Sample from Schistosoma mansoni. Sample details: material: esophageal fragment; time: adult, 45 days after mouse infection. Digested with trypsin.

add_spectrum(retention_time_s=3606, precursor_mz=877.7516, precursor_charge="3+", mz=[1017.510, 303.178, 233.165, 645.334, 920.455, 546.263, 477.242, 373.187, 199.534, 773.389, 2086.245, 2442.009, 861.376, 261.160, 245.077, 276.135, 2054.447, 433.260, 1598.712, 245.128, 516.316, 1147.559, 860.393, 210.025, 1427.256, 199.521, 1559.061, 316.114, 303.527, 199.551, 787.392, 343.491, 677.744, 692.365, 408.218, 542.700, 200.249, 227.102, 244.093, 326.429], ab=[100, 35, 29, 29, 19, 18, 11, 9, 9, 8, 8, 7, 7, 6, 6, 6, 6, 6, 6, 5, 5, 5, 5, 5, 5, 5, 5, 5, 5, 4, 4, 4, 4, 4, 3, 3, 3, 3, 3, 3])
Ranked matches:
1. FIDEASKIETYGMEPFQVQDQR (0.90)
Mods: none; Chemical formula: C116H175N29O39S; Theoretical neutral mass: 2630.2323 Da; Precursor error: +0.3 ppm; Explained intensity: 70%; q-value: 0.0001; Measured neutral mass: 2630.233 Da; Residues the ladder does not order: F1-I2, D3-E9, T10-E14, Q19-D20, Q21-R22
Peak labels: internal EP = 227.102, a2 = 233.165, internal QD = 244.093, internal DE = 245.077, internal PF = 245.128, b2 = 261.160, internal FQ = 276.135, y2 = 303.178, internal DEA = 316.114, internal PFQ = 373.187, y4 = 546.263, y5 = 645.334, y6 = 773.389, y7 = 920.455, y8 = 1017.510, y13 = 1598.712